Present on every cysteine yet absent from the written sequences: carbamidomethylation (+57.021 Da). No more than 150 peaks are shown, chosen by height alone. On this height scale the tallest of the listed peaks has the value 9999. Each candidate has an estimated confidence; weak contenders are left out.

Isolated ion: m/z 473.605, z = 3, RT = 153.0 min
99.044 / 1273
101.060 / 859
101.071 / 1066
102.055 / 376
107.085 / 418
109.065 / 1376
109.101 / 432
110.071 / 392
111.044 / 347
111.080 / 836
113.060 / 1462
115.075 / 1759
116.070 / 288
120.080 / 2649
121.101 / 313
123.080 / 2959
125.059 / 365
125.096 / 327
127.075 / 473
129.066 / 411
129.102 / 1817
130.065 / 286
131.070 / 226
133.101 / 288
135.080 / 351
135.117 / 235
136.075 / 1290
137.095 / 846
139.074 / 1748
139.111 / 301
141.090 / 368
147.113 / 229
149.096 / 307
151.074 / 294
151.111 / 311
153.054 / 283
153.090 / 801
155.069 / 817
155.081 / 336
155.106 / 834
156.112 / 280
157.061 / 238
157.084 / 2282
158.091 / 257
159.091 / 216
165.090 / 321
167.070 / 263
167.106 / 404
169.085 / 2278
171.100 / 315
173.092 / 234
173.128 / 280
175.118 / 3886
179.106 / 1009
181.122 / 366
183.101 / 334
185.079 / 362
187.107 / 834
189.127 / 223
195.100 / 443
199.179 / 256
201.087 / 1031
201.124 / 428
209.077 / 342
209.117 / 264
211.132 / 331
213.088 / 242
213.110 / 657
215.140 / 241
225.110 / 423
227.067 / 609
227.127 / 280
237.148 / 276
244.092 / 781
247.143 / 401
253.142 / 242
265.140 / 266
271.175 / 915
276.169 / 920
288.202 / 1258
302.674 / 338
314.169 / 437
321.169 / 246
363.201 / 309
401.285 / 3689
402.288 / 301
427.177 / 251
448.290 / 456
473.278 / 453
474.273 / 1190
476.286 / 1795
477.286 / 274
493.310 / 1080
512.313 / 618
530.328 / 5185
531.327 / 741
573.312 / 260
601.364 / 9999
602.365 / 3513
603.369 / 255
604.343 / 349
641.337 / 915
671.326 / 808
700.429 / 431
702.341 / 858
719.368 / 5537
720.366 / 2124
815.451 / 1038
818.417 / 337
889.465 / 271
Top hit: KFSLQDVAELLR
P(correct): 99%
Modified residues: none; Chemical formula: C64H107N17O19; Theoretical neutral mass: 1417.7929 Da; Matched intensity: 53%; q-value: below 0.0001; From protein: NAD-dependent protein deacetylase sirtuin-3 (Sirt3, Q8R104); Location: 57-68; Observed mass: 1417.793 Da
Annotated peaks: 175.118 y1+, 288.202 y2+, 401.285 y3+, 530.328 y4+, 601.364 y5+, 700.429 y6+, 815.451 y7+, 276.169 b2+, 363.201 b3+, 476.286 b4+, 604.343 b5+, 302.674 b5++, 719.368 b6+, 889.465 b8+, 158.091 y1-NH3+, 271.175 y2-NH3+, 512.313 y4-H2O+, 702.341 b6-NH3+, 448.290 a4+, 173.092 internal-AE-CO, 173.128 internal-SL-CO, 201.087 internal-AE, 201.124 internal-SL, 244.092 internal-QD, 314.169 internal-AEL, 101.071 Q immonium, 102.055 E immonium, 120.080 F immonium, 402.288 y3+ iso1, 477.286 b4+ iso1, 531.327 y4+ iso1, 602.365 y5+ iso1, 603.369 y5+ iso2, 720.366 b6+ iso1

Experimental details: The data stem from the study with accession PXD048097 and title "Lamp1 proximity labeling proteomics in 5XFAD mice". organism=Mus musculus. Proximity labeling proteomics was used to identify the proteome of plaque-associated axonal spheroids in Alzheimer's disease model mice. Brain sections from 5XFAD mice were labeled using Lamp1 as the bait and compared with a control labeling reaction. Proximity-labeled proteins enriched, separated by gel; gel slices reduced (DTT), alkylated (iodoacetamide), trypsin-digested in-gel, peptides extracted with 80% ACN/0.1% TFA; LC-MS/MS on Q Exactive. The sample: treatment: proximity labeling with Lamp1 bait. Proteins were cut into peptides with trypsin. MS/MS on Q Exactive, fragmentation by HCD.